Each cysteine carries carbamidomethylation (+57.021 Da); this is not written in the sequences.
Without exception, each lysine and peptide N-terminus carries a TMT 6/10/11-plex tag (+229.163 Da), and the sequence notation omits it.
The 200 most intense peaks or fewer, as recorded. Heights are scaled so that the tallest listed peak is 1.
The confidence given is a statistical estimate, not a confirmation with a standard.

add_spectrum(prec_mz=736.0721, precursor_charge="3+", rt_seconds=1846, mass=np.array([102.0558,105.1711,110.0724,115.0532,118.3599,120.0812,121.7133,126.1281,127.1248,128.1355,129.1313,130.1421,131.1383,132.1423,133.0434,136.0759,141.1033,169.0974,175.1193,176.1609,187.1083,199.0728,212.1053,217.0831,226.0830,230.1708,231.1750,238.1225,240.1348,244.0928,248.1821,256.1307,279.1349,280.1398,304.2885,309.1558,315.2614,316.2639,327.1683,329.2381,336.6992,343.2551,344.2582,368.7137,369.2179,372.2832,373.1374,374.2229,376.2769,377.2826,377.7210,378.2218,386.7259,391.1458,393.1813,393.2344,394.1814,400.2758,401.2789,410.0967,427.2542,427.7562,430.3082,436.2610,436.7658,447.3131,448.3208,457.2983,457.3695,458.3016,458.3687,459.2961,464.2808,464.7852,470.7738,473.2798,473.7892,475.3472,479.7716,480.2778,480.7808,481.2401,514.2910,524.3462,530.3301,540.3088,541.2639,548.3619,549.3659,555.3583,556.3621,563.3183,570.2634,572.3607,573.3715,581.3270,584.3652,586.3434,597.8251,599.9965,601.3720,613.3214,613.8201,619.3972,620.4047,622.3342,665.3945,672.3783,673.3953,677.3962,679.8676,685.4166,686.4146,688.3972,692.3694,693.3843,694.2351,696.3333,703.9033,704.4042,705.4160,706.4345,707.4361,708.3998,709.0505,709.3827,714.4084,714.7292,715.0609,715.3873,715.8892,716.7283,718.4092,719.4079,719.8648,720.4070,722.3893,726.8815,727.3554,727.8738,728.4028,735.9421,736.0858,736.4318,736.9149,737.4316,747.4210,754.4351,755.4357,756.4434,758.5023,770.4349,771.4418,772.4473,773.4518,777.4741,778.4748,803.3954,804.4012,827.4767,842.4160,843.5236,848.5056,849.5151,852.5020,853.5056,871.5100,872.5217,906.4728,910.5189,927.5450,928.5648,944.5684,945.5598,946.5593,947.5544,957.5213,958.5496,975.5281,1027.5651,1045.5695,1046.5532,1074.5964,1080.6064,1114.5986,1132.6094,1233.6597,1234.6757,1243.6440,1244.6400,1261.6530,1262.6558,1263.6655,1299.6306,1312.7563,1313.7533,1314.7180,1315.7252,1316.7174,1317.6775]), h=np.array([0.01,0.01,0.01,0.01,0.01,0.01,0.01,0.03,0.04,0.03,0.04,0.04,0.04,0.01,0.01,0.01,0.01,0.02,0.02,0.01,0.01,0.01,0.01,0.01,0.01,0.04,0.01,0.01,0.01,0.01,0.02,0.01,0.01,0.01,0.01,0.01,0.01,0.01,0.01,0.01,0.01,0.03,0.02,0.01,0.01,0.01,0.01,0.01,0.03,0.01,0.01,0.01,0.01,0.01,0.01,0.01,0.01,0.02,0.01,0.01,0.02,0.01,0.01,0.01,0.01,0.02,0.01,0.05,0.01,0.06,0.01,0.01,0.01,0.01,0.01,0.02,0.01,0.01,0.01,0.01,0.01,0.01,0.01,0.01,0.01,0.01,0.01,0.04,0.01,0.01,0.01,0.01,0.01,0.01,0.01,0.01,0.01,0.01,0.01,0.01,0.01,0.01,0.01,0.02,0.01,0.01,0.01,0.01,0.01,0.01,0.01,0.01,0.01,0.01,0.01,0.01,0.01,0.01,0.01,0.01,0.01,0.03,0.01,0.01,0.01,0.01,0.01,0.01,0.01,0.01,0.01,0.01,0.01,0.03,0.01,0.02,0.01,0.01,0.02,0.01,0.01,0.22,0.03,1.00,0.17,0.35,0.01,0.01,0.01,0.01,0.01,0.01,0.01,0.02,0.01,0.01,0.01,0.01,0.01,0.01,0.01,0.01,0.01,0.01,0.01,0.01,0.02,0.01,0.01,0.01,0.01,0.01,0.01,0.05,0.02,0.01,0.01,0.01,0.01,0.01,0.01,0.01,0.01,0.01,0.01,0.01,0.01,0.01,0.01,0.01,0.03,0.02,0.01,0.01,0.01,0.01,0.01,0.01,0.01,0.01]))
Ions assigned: 102.0558 (E immonium) | 126.1281 (reporter ion) | 127.1248 (reporter ion) | 128.1355 (reporter ion) | 129.1313 (reporter ion) | 130.1421 (reporter ion) | 131.1383 (reporter ion) | 132.1423 (reporter ion isotope) | 230.1708 (tag ion) | 231.1750 (tag ion isotope) | 240.1348 (int. PAA) | 327.1683 (int. PAAS) | 372.2832 (a2) | 376.2769 (y1) | 377.2826 (y1 isotope) | 391.1458 (int. SSSE) | 400.2758 (b2) | 401.2789 (b2 isotope) | 447.3131 (y2) | 448.3208 (y2 isotope) | 464.2808 (y8-H2O++) | 464.7852 (y8-H2O++ isotope) | 473.2798 (y8++) | 548.3619 (y3) | 549.3659 (y3 isotope) | 581.3270 (y10++) | 584.3652 (b4) | 619.3972 (y4) | 620.4047 (y4 isotope) | 685.4166 (b5) | 686.4146 (b5 isotope) | 706.4345 (y5) | 707.4361 (y5 isotope) | 754.4351 (b6-H2O) | 755.4357 (b6-H2O isotope) | 756.4434 (b6-H2O 2nd isotope) | 772.4473 (b6) | 773.4518 (b6 isotope) | 777.4741 (y6) | 778.4748 (y6 isotope) | 848.5056 (y7) | 849.5151 (y7 isotope) | 853.5056 (b7-H2O) | 871.5100 (b7) | 927.5450 (y8-H2O) | 945.5598 (y8) | 946.5593 (y8 isotope) | 947.5544 (y8 2nd isotope) | 958.5496 (b8) | 1027.5651 (b9-H2O) | 1045.5695 (b9) | 1074.5964 (y9) | 1114.5986 (b10-H2O) | 1132.6094 (b10) | 1233.6597 (a11) | 1243.6440 (b11-H2O) | 1244.6400 (b11-H2O isotope) | 1261.6530 (b11) | 1262.6558 (b11 isotope) | 1263.6655 (b11 2nd isotope) | 1317.6775 (y12-H2O)
Interpretation: GIPSTSVSSSEPAASATAK
Est. probability: 0.99
Mods: only the fixed ones; Elemental formula: C88[13C]8H162N22[15N]2O34; Error: +2.3 ppm; Intensity explained: 24%; Bonds covered: 16 of 18; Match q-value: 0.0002

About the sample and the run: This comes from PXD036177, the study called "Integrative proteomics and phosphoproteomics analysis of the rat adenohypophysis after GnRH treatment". Biological source: Rattus norvegicus. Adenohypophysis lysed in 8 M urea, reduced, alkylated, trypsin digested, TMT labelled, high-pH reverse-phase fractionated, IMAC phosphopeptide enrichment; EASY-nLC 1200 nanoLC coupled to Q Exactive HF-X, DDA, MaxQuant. Conditions of this sample: material: adenohypophysis; multiplexed conditions: negative control and GnRH (gonadorelin) treated. The protein sample was treated with trypsin for digestion. The fragmentation method was HCD.